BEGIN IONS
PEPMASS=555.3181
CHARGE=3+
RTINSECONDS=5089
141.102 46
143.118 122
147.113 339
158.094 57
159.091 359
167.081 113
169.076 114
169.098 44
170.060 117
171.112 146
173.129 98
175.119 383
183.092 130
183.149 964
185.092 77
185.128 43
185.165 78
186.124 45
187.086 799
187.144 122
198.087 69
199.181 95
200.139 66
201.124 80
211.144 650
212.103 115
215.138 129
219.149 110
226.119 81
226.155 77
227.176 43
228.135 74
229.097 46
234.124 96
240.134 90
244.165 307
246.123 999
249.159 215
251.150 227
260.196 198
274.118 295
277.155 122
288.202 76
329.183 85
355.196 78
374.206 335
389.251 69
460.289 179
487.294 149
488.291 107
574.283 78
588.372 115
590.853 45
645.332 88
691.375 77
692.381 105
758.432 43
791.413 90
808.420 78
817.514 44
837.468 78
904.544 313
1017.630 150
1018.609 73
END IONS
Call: SWPLYLSTKNTILK (very high)
Chemical formula: C79H126N18O21; Monoisotopic mass: 1662.9345 Da; Precursor error: -1.2 ppm; Share of listed intensity explained: 33%; Bond coverage: 9 of 13; From protein: isocitrate dehydrogenase (NADP(+)) (IDH1, A0A9L0TM63); Residues: 431-444; Observed mass: 1662.932 Da; Order not fixed by the main ion series: S1-W2, P3-L4, T8-K9, N10-T11
Peak assignments:
mz,ion
147.113,y1
159.091,imm W
187.144,y3(2+)
246.123,a2
260.196,y2
274.118,b2
329.183,int(NTI)
374.206,int(PLY)
487.294,int(PLYL)
588.372,y5
590.853,y10(2+)
817.514,y7
904.544,y8
1017.630,y9

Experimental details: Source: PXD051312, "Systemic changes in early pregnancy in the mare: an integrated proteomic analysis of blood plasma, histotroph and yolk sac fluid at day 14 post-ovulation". Material from Equus caballus was analysed. The proteins were cleaved with trypsin. The experiment used HCD for fragmentation.